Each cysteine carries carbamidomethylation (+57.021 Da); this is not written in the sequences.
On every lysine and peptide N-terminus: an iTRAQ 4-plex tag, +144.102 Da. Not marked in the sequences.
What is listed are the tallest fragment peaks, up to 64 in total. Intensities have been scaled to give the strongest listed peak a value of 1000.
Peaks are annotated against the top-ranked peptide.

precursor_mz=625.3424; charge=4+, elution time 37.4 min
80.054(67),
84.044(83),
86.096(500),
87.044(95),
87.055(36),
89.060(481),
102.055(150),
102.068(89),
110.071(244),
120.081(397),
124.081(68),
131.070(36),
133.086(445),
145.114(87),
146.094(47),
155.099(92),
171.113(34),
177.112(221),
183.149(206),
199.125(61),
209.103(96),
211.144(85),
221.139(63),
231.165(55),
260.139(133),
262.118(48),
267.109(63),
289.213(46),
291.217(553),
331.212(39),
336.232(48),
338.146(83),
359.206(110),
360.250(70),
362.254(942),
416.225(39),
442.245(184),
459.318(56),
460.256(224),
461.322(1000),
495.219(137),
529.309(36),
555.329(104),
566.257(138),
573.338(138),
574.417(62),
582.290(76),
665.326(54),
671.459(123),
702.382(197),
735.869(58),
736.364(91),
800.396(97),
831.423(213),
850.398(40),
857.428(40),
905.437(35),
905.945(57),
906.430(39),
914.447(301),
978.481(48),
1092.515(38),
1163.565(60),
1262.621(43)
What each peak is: 84.044 imm. E-H2O, 86.096 imm. L/I, 87.055 imm. N, 102.055 imm. E, 110.071 imm. H, 120.081 imm. F, 171.113 int. AV, 183.149 int. PI-CO, 209.103 int. AH, 211.144 int. PI, 231.165 y3^2, 260.139 b1, 262.118 int. FN, 267.109 int. HE, 291.217 y1, 331.212 a2, 336.232 y5^2, 338.146 int. AHE, 359.206 b2, 362.254 y2, 442.245 b3-H2O, 460.256 b3, 461.322 y3, 495.219 int. HELD, 555.329 b4-H2O, 573.338 b4, 671.459 y5, 702.382 b5, 735.869 b12^2, 736.364 b12^2 13C, 800.396 b13^2, 831.423 b6, 905.437 b15-H2O^2, 905.945 b15-NH3^2, 914.447 b15^2, 978.481 b7, 1092.515 b8, 1163.565 b9, 1262.621 b10
Interpretation: DVTIEEFNAVAHELDPIVAK
Est. probability: 99%
Modifications: only the fixed ones
Monoisotopic mass: 2497.3308 Da
Precursor error: +3.9 ppm
Matched intensity: 73%
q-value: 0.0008

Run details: Enzyme used for proteolysis: trypsin.